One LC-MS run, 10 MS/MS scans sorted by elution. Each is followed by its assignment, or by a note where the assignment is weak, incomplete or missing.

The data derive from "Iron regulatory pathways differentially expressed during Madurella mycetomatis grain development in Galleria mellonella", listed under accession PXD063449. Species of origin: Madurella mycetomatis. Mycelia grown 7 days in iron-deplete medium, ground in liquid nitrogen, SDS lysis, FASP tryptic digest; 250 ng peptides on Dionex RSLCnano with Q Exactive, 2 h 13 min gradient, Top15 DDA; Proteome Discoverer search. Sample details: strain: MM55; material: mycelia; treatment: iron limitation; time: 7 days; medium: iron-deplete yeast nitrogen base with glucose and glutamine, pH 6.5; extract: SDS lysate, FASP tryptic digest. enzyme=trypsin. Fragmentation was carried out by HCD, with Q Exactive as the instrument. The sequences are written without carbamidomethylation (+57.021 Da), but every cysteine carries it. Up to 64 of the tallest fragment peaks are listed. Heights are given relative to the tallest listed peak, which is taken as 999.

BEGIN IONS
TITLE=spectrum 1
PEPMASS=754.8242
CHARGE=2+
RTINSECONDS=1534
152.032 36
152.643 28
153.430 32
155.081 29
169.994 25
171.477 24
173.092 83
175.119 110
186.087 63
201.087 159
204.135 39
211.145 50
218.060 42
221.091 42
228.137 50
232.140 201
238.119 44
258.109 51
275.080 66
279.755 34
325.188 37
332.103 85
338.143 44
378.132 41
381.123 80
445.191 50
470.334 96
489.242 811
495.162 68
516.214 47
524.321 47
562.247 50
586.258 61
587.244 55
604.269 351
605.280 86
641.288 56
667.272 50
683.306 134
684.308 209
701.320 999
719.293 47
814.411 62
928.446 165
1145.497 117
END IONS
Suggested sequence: no peptide assigned

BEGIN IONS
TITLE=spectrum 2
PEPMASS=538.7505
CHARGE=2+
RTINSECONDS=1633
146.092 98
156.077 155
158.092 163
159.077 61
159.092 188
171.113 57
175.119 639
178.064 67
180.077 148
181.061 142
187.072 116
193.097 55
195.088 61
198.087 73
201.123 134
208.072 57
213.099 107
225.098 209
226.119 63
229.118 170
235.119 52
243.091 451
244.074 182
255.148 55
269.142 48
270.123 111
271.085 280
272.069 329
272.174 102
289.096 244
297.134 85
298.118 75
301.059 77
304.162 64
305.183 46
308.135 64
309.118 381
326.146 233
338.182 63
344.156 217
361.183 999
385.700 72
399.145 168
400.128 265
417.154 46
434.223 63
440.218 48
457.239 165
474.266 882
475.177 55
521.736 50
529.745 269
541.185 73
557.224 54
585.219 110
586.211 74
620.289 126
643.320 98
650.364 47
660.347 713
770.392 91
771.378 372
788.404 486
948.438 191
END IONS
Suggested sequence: none found

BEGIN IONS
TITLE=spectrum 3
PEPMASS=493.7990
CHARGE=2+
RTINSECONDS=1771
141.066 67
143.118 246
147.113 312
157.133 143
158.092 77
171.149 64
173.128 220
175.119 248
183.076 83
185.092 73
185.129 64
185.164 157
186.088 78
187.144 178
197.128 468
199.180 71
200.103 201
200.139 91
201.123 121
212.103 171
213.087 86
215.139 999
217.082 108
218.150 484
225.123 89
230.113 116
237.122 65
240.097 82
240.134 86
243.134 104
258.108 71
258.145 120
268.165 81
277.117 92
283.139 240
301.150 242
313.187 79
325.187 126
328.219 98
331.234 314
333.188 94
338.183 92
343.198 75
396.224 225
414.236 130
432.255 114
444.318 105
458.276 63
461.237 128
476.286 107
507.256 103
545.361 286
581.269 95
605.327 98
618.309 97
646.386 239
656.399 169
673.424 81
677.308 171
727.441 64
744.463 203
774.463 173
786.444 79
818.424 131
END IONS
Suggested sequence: ELAQTIIAK, probability 98%
Peak annotations: 215.139 a_2, 218.150 y_2, 331.234 y_3, 147.113 y_1, 545.361 y_5, 301.150 int AQT, 283.139 int AQT-H2O, 744.463 y_7, 656.399 y_6-NH3, 414.236 int LAQT, 325.187 int QTI-H2O, 201.123 y_2-NH3, 444.318 y_4, 243.134 b_2, 200.139 y_2-H2O, 225.123 b_2-H2O, 673.424 y_6, 313.187 int LAQ, 343.198 int QTI, 727.441 y_7-NH3

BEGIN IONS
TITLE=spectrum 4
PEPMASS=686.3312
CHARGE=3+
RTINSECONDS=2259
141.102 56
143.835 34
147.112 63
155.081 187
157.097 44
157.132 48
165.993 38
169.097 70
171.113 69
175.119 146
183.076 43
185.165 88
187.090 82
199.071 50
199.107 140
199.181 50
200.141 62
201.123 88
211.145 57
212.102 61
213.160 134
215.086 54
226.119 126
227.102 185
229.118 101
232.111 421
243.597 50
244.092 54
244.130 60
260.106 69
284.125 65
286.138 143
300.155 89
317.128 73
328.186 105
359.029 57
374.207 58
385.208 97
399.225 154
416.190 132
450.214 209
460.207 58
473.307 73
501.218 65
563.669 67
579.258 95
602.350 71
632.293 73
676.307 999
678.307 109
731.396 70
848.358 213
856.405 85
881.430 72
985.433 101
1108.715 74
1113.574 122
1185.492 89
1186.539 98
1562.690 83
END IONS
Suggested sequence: KTPGFNPEGPALGDPESGMR, probability 90%
Peak annotations: 676.307 y_6, 848.358 y_8, 450.214 y_4, 175.119 y_1, 286.138 int LGD, 416.190 int PGFN, 226.119 int GPA, 1186.539 y_12, 579.258 y_5, 284.125 int PEG

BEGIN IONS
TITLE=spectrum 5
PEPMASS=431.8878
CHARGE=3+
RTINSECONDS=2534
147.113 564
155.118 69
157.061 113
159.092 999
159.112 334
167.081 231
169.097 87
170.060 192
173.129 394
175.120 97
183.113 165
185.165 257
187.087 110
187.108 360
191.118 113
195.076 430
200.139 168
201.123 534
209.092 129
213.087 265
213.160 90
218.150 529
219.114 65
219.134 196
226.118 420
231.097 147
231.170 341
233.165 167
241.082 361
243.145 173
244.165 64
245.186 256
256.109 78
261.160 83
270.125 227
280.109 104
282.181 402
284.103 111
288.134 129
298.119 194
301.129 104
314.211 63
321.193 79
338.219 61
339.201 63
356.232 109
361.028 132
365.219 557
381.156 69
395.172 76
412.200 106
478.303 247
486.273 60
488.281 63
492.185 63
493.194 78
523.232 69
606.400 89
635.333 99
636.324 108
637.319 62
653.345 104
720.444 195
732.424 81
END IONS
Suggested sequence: EEEWNKLFAK, probability 95%
Peak annotations: 159.092 W immonium, 147.113 y_1, 365.219 y_3, 201.123 y_2-NH3, 218.150 y_2, 241.082 b_2-H2O, 478.303 y_4, 720.444 y_6, 200.139 y_2-H2O, 183.113 y_3++, 231.097 a_2, 356.232 int NKL, 606.400 y_5

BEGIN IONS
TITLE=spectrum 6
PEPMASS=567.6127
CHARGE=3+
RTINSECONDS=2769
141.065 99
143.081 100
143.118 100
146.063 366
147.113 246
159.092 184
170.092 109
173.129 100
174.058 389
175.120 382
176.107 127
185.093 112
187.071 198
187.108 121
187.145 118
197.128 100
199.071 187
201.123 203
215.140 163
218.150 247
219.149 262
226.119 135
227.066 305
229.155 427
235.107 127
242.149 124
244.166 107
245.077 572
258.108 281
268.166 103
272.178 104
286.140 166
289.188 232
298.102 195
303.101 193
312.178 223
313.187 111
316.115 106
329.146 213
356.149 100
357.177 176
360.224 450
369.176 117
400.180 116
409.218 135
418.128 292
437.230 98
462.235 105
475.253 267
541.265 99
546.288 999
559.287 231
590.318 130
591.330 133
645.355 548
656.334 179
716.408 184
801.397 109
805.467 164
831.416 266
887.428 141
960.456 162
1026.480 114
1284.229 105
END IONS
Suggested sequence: no peptide assigned

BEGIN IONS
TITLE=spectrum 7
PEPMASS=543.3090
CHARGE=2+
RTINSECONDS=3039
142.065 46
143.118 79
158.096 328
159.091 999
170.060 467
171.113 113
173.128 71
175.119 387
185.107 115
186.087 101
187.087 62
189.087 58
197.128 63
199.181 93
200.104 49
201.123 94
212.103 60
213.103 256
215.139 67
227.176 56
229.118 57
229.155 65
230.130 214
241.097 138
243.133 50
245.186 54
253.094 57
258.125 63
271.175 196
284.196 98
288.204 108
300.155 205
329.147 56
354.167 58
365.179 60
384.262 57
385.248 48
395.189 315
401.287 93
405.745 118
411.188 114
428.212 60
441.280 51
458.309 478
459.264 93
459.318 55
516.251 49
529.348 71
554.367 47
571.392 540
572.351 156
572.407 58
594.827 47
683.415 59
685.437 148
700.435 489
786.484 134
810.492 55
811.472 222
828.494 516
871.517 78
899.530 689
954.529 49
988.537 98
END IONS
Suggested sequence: WAQIEAVLR, probability 75% / anything else, probability 25%
Peak annotations: 159.091 W immonium, 899.530 y_8, 828.494 y_7, 700.435 y_6, 458.309 y_4, 175.119 y_1, 811.472 y_7-NH3, 230.130 a_2, 300.155 int EAV, 271.175 y_2-NH3, 405.745 y_7-H2O++, 171.113 int AV, 288.204 y_2, 284.196 int AVL, 143.118 int AV-CO, 215.139 int IE-CO, 258.125 b_2, 683.415 y_6-NH3, 441.280 y_4-NH3, 243.133 int IE, 200.104 int AQ

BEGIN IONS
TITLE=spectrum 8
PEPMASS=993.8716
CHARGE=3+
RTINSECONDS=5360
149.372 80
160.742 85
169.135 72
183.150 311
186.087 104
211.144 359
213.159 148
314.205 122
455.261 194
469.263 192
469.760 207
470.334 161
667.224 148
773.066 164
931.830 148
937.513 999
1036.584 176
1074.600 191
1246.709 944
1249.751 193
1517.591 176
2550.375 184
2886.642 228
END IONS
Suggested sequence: none found

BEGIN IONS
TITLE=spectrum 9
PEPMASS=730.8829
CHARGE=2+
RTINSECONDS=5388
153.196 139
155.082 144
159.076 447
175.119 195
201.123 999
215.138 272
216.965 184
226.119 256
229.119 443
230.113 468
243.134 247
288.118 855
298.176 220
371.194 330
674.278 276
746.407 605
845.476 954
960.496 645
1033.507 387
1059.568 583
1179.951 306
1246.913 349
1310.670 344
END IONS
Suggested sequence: no reliable match

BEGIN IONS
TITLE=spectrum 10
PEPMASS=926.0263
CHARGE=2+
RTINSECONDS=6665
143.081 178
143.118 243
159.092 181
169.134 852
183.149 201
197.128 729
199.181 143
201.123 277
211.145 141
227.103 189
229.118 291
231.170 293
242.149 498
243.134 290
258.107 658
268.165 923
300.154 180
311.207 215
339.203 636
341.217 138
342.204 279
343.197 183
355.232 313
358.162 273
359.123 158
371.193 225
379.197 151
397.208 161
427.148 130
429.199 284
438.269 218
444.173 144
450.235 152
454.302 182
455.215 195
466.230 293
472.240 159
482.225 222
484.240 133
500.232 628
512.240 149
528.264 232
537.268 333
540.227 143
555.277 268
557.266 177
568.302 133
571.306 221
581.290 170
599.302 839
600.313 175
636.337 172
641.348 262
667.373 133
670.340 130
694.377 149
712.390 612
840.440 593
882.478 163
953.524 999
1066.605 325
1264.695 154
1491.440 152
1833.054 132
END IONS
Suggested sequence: no confident match